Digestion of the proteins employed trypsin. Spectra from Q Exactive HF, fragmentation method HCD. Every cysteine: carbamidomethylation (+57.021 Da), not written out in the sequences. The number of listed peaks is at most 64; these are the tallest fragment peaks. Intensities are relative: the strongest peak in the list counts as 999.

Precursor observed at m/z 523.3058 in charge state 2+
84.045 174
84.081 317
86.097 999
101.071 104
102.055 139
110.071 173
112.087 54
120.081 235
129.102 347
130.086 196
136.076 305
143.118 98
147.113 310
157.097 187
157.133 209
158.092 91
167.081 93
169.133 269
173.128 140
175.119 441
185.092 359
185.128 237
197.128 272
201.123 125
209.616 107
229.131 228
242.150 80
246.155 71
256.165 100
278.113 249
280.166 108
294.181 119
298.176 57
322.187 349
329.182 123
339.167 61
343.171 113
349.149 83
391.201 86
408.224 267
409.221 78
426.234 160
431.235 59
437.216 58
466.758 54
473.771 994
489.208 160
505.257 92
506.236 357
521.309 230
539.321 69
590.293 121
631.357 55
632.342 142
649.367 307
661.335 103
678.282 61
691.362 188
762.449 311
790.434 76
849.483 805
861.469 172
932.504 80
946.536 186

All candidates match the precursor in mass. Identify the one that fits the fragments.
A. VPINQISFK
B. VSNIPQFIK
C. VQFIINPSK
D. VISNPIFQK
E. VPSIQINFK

E

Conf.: 0.99
Identified fragments: 86.097 (Imm-L/I), 473.771 (y(8)²⁺), 849.483 (y(7)), 185.092 (internal PS), 129.102 (y(1)-H2O), 84.081 (Imm-K-NH3), 762.449 (y(6)), 147.113 (y(1)), 649.367 (y(5)), 197.128 (b(2)), 169.133 (a(2)), 408.224 (y(3)), 120.081 (Imm-F), 521.309 (y(4)), 130.086 (y(1)-NH3), 157.097 (internal PS-CO), 946.536 (y(8)), 84.045 (Imm-Q-NH3), 426.234 (internal PSIQ), 632.342 (y(5)-NH3), 173.128 (internal SI-CO), 201.123 (internal SI), 329.182 (internal SIQ), 294.181 (y(2)), 280.166 (internal PSI-H2O), 101.071 (Imm-Q), 256.165 (a(3)), 167.081 (internal PS-H2O), 391.201 (y(3)-NH3), 242.150 (internal IQ), 539.321 (internal PSIQI), 298.176 (internal PSI)